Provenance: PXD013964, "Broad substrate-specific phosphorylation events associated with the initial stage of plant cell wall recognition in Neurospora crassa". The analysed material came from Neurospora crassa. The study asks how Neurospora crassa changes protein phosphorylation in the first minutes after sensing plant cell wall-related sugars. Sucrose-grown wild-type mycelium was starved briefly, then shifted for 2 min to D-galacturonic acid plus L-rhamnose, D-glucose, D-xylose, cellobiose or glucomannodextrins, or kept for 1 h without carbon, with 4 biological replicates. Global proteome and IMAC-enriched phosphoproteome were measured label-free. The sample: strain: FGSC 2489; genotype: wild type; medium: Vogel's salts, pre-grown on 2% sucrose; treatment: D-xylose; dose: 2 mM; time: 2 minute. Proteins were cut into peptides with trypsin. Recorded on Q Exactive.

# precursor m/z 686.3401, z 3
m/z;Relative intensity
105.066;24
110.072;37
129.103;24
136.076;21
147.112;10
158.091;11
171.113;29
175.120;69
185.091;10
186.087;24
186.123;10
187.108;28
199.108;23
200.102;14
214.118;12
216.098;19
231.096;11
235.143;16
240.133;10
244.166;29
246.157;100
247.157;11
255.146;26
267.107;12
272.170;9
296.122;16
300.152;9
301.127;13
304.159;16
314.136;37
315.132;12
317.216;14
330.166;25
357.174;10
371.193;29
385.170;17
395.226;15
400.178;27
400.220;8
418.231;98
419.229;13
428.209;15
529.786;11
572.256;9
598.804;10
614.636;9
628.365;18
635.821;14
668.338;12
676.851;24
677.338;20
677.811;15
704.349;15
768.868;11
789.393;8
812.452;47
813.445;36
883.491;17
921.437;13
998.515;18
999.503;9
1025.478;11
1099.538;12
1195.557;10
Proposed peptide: SQPAHEHPDVLTRPMDAR, probable
Modified residues: none; Formula: C86H137N29O28S; Precursor error: +3.7 ppm; Matched intensity: 27%; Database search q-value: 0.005; Organism: Neurospora crassa; Order taken from the database: S1-Q2, P3-H5, P8-D9, V10-D16
Annotation:
ion	m/z
imm(H)	110.072
y1-NH3	158.091
y1	175.120
b2	216.098
y2	246.157
b3-NH3	296.122
b7-H2O++	385.170
y9++	529.786
y5-NH3	572.256
y16+++	614.636
y11++	635.821
y12++	704.349
y13++	768.868
y16++	921.437